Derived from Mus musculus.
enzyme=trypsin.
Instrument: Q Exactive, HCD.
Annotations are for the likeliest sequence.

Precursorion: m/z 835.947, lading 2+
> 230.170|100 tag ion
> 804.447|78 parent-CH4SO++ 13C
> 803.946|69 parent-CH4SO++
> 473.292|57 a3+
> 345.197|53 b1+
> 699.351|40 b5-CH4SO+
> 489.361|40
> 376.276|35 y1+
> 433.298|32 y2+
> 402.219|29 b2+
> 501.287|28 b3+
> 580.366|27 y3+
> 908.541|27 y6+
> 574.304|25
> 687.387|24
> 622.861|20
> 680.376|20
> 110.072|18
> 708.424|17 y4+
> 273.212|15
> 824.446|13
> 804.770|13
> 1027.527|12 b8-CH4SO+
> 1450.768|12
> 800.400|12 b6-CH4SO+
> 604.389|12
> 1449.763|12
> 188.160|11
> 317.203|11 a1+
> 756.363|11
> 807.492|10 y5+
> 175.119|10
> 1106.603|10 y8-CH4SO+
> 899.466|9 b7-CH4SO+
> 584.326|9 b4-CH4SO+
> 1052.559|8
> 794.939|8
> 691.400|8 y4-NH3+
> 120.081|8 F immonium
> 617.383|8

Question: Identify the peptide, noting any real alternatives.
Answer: (tmt)-N(deam)GVM(ox)DTVQFGK(tmt) (99%)

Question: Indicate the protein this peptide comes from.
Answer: MICOS complex subunit Mic27 (Apool, Q78IK4), residues 88 to 98.

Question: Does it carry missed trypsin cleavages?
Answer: Zero.

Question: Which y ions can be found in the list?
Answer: y1, y2, y3, y4, y5 and y6.

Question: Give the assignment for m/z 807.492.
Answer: The annotation at m/z 807.492 is y5+, which stands for the last 5 residues (VQFGK), charge 1+.